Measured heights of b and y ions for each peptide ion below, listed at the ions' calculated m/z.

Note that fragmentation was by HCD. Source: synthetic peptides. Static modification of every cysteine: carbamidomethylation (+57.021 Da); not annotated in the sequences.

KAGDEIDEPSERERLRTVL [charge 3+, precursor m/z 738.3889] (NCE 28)
{200.139, 800} b2+
{257.161, 200} b3+
{372.188, 1899} b4+
{379.256, 300} y6++
{501.230, 500} b5+
{521.828, 1000} y8++
{601.403, 300} y5+
{614.314, 600} b6+
{664.310, 200} b12++
{678.391, 5898} y11++
{728.831, 200} b13++
{729.341, 4299} b7+
{742.913, 9999} y12++
{757.504, 200} y6+
{800.426, 1400} y13++
{806.882, 200} b14++
{856.968, 1600} y14++
{858.384, 1000} b8+
{921.489, 2900} y15++
{979.003, 400} y16++
{1007.514, 3798} y17++
{1043.032, 4399} y18++

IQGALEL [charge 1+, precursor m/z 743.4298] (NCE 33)
{132.102, 200} y1+
{242.150, 9999} b2+
{261.145, 1100} y2+
{299.171, 7299} b3+
{370.208, 9799} b4+
{374.229, 800} y3+
{483.293, 1100} b5+
{502.287, 400} y5+
{612.335, 1500} b6+
{630.346, 700} y6+

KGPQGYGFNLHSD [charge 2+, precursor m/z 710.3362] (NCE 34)
{134.045, 100} y1+
{186.124, 500} b2+
{221.077, 900} y2+
{283.176, 300} b3+
{358.136, 9999} y3+
{411.235, 700} b4+
{418.208, 700} b8++
{468.257, 500} b5+
{471.220, 1100} y4+
{475.230, 1500} b9++
{531.772, 500} b10++
{585.263, 1000} y5+
{600.301, 1600} b11++
{617.778, 1300} y11++
{631.320, 1400} b6+
{643.817, 1500} b12++
{688.341, 1600} b7+
{732.331, 800} y6+
{789.353, 2600} y7+
{835.410, 2800} b8+
{949.453, 6899} b9+
{952.416, 800} y8+
{1009.437, 2400} y9+
{1062.537, 9901} b10+
{1137.496, 300} y10+
{1234.549, 300} y11+
{1291.570, 900} y12+

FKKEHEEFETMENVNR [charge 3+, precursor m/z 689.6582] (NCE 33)
{175.119, 1493} y1+
{276.171, 1493} b2+
{289.162, 1343} y2+
{335.687, 448} b5++
{381.682, 448} y6++
{388.230, 1493} y3+
{400.208, 1045} b6++
{432.206, 298} y7++
{464.730, 3134} b7++
{502.273, 5820} y4+
{533.308, 448} b4+
{538.264, 2986} b8++
{602.785, 3730} b9++
{631.316, 9999} y5+
{653.309, 3581} b10++
{670.367, 1045} b5+
{718.829, 895} b11++
{762.356, 6865} y6+
{767.833, 1343} y12++
{783.351, 597} b12++
{799.410, 895} b6+
{832.354, 448} y13++
{840.372, 298} b13++
{863.404, 8207} y7+
{896.402, 3134} y14++
{928.452, 1343} b7+
{960.449, 746} y15++
{992.447, 3432} y8+
{1075.521, 597} b8+
{1139.515, 1940} y9+
{1204.563, 895} b9+
{1268.558, 1045} y10+
{1305.611, 298} b10+
{1397.600, 448} y11+

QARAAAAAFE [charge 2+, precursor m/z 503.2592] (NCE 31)
{148.060, 3200} y1+
{285.161, 300} b6++
{295.129, 5000} y2+
{320.680, 1300} b7++
{356.204, 1000} b3+
{366.166, 200} y3+
{498.278, 200} b5+
{569.315, 700} b6+
{640.353, 2800} b7+
{711.390, 9999} b8+
{858.458, 1700} b9+

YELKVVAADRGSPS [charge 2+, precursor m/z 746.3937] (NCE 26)
{203.103, 3899} y2+
{293.113, 5000} b2+
{406.197, 2700} b3+
{503.257, 900} y5+
{534.292, 1999} b4+
{543.799, 2900} y11++
{573.319, 400} b10++
{600.341, 7900} y12++
{601.830, 200} b11++
{618.284, 1100} y6+
{633.361, 5600} b5+
{645.346, 2900} b12++
{664.862, 700} y13++
{689.321, 2700} y7+
{693.872, 500} b13++
{732.429, 2700} b6+
{760.358, 6298} y8+
{803.466, 1000} b7+
{859.427, 9999} y9+
{874.503, 400} b8+
{958.495, 8197} y10+
{989.530, 500} b9+
{1086.590, 1700} y11+
{1199.674, 600} y12+
{1289.685, 1600} b12+

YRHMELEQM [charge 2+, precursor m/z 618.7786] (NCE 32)
{150.058, 2700} y1+
{278.117, 1400} y2+
{294.639, 500} b4++
{320.172, 1899} b2+
{359.160, 5497} b5++
{407.159, 100} y3+
{415.703, 4099} b6++
{457.231, 2199} b3+
{480.224, 4099} b7++
{544.253, 1600} b8++
{588.271, 2500} b4+
{717.314, 9999} b5+
{830.398, 4599} b6+
{917.386, 200} y7+
{959.440, 8700} b7+
{1087.499, 900} b8+

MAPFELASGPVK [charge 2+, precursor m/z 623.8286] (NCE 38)
{147.113, 2700} y1+
{203.085, 1200} b2+
{246.181, 300} y2+
{300.138, 300} b3+
{343.234, 3501} y3+
{400.255, 3999} y4+
{487.287, 6401} y5+
{522.790, 1899} y10++
{558.325, 5600} y6+
{671.409, 6601} y7+
{800.451, 9599} y8+
{947.520, 9999} y9+
{1044.572, 3100} y10+
{1115.609, 300} y11+

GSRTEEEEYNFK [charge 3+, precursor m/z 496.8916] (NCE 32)
{145.061, 700} b2+
{147.113, 2600} y1+
{266.130, 500} b5++
{286.147, 600} y4++
{294.181, 6498} y2+
{301.162, 2099} b3+
{330.651, 600} b6++
{395.172, 300} b7++
{402.210, 1899} b4+
{408.224, 5497} y3+
{531.252, 8998} b5+
{571.287, 9999} y4+
{660.295, 8998} b6+
{672.807, 400} y10++
{700.330, 7099} y5+
{716.323, 100} y11++
{789.337, 3899} b7+
{829.373, 3401} y6+
{918.380, 1500} b8+
{958.415, 700} y7+

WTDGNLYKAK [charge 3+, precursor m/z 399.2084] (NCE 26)
{147.113, 2099} y1+
{218.150, 4099} y2+
{255.158, 800} y4++
{288.134, 600} b2+
{311.700, 1000} y5++
{346.245, 3701} y3+
{368.721, 700} y6++
{397.232, 3401} y7++
{454.745, 4099} y8++
{460.183, 300} b4+
{505.269, 6899} y9++
{509.308, 9999} y4+
{574.226, 400} b5+
{622.392, 2900} y5+
{736.435, 800} y6+
{793.457, 2900} y7+
{908.484, 900} y8+

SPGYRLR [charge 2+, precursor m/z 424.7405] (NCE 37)
{175.119, 5483} y1+
{185.092, 1936} b2+
{242.114, 968} b3+
{288.203, 1774} y2+
{304.187, 484} y4++
{332.698, 1290} y5++
{337.685, 323} b6++
{381.224, 9999} y6++
{444.304, 323} y3+
{561.278, 1612} b5+
{607.367, 484} y4+
{664.389, 2097} y5+
{674.362, 484} b6+
{761.442, 484} y6+

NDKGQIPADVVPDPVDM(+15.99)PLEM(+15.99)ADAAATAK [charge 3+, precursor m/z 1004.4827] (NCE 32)
{147.113, 1100} y1+
{218.150, 1200} y2+
{230.077, 300} b2+
{319.198, 1600} y3+
{358.172, 700} b3+
{377.198, 200} b7++
{390.235, 1600} y4+
{415.194, 700} b4+
{433.208, 200} y9++
{461.272, 900} y5+
{470.230, 1700} b9++
{519.764, 1000} b10++
{532.309, 2300} y6+
{543.252, 2800} b5+
{569.299, 400} b11++
{602.798, 4699} y12++
{647.336, 1200} y7+
{656.336, 9999} b6+
{676.315, 800} y13++
{718.373, 1700} y8+
{723.865, 200} b14++
{753.389, 200} b7+
{824.426, 700} b8+
{831.889, 3501} y16++
{865.408, 1999} y9+
{889.403, 200} y17++
{904.430, 300} b17++
{937.929, 2800} y18++
{939.453, 3100} b9+
{987.463, 800} y19++
{994.451, 2300} y10+
{1038.521, 3200} b10+
{1107.535, 700} y11+
{1137.590, 5497} b11+
{1147.538, 300} b21++
{1178.556, 300} y23++
{1204.588, 5898} y12+
{1349.670, 1100} b13+
{1351.623, 1100} y13+
{1466.650, 900} y14+
{1545.791, 400} b15+
{1662.771, 500} y16+
{1874.851, 700} y18+

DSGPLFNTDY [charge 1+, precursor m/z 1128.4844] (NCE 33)
{182.081, 1899} y1+
{203.066, 200} b2+
{260.088, 700} b3+
{297.108, 1800} y2+
{357.140, 8998} b4+
{398.156, 2400} y3+
{470.225, 9999} b5+
{617.293, 5800} b6+
{659.267, 1300} y5+
{731.336, 1200} b7+
{832.384, 400} b8+
{869.404, 1999} y7+
{926.425, 1200} y8+

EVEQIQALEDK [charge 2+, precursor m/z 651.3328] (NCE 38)
{147.113, 4499} y1+
{229.118, 5000} b2+
{262.140, 9701} y2+
{358.161, 2400} b3+
{391.182, 4699} y3+
{504.266, 5800} y4+
{575.304, 9999} y5+
{703.362, 5097} y6+
{816.446, 4899} y7+
{1073.547, 2199} y9+